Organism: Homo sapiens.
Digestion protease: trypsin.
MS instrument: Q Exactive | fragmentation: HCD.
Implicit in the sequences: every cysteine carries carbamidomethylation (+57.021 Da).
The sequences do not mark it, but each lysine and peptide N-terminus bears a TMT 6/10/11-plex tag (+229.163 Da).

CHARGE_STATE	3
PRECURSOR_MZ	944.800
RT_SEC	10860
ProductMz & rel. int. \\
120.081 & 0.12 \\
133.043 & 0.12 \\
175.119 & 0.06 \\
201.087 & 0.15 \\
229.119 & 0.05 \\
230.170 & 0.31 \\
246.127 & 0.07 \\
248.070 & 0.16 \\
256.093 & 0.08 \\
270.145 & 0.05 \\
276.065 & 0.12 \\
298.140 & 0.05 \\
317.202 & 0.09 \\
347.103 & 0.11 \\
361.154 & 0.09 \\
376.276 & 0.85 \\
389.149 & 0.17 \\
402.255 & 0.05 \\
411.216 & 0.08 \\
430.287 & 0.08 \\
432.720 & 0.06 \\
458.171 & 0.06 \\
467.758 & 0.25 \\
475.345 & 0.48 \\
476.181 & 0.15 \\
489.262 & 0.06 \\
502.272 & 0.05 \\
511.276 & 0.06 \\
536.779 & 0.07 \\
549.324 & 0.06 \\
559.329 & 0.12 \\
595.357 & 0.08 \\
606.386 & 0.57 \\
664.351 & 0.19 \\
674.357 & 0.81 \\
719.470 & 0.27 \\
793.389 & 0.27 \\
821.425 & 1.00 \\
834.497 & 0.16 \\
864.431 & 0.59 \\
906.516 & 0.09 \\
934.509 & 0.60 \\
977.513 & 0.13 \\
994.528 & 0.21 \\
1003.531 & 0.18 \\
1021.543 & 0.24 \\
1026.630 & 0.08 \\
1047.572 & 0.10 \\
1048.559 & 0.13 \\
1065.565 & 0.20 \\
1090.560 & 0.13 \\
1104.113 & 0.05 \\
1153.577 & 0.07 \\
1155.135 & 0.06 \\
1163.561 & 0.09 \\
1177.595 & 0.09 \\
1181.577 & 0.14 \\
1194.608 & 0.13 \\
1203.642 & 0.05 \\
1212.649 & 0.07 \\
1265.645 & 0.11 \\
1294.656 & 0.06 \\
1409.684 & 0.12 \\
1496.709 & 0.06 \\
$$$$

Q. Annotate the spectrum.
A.
376.28,y1
475.35,y2
606.39,y3
719.47,y4
834.50,y5
994.53,y6
1065.57,y7
1194.61,y8
1265.65,y9
317.20,b1
430.29,b2
559.33,b3
674.36,b4
821.43,b5
934.51,b6
1021.54,b7
1181.58,b8
1294.66,b9
1409.68,b10
1496.71,b11
1003.53,b7-H2O
1163.56,b8-H2O
906.52,a6
1153.58,a8
201.09,int. AE
229.12,int. LD
248.07,int. SC
276.07,int. CD
347.10,int. ACD
361.15,int. ISC
389.15,int. CLD
476.18,int. SCLD
120.08,Imm-F
133.04,Imm-C(cam)
230.17,intact tag

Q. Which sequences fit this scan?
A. SIEDFISCLDSAAEACDIMVK
Estimated probability: 99%